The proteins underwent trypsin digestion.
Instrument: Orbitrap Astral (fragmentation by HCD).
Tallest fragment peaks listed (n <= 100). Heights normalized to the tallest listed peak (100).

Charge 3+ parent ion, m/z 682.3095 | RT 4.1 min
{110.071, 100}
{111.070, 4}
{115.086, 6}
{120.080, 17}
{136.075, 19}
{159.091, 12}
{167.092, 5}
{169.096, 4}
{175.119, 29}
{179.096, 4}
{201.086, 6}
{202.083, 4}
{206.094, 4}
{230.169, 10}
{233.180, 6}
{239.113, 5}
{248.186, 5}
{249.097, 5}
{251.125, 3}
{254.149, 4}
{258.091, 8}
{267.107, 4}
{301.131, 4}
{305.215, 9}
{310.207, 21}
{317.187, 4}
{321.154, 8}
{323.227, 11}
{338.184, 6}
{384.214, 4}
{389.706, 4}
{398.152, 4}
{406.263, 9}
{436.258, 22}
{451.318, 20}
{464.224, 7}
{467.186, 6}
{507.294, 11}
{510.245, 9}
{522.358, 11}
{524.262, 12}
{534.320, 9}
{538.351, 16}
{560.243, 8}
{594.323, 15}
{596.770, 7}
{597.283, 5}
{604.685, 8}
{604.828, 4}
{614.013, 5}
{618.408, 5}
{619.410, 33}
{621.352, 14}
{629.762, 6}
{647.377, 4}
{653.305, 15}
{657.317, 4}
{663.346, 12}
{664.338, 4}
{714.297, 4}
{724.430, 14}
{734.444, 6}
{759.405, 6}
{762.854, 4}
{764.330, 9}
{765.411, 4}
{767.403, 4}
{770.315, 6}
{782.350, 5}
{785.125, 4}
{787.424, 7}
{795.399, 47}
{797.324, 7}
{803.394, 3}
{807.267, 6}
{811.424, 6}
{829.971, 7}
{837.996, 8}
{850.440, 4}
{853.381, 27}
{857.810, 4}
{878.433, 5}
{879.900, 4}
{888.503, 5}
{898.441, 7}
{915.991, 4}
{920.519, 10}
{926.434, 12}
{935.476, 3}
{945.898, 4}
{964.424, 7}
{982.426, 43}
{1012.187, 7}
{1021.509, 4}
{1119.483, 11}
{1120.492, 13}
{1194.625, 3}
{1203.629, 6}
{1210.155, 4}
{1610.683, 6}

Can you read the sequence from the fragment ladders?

Precursor (3+) at m/z 682.3095: neutral mass 2043.907 Da.

Here is the y series, read from the C-terminus and starting from water plus a proton (19.018):
y1 175.119: +156.101 = R
y2 338.184: +163.065 = Y
y3 524.262: +186.078 = W
y4 653.305: +129.043 = E
y5 782.350: +129.045 = E
y6 853.381: +71.031 = A
y7 982.426: +129.045 = E
y8 1119.483: +137.057 = H
From the last y ion to the whole peptide (MH+): 925.43 = an unassigned stretch

From a start of one proton (1.007), the b ions read from the N-terminal end:
b1 436.258: +435.251 = M with the terminal +304.21
b2 507.294: +71.036 = A
b3 594.323: +87.029 = S
b5 795.399: +201.076 = a gap that may be N + S (this step gives no order)
b6 926.434: +131.035 = M

Partial sequence: (tmtpro)-MAS{201.076}MHEAEEWYR.

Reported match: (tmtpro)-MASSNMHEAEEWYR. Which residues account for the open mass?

- SN: calculated 201.075, observed 201.076
Calculated mass 2043.910 Da; observed 2043.907 Da.

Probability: 99%
Ion assignments: 110.071 imm(H), 136.075 imm(Y), 159.091 imm(W), 175.119 y1+, 201.086 int EA, 202.083 int SN, 239.113 int HE-CO, 249.097 int HE-H2O, 267.107 int HE, 305.215 whole tag, 321.154 y2-NH3+, 338.184 y2+, 398.152 int MHE, 436.258 b1+, 467.186 int HEAE, 507.294 b2+, 524.262 y3+, 560.243 y8++, 594.323 b3+, 596.770 b8++, 653.305 y4+, 663.346 b4-H2O+, 764.330 y5-H2O+, 767.403 a5+, 782.350 y5+, 795.399 b5+, 853.381 y6+, 898.441 a6+, 926.434 b6+, 964.424 y7-H2O+, 982.426 y7+, 1119.483 y8+, 1120.492 y8+ isotope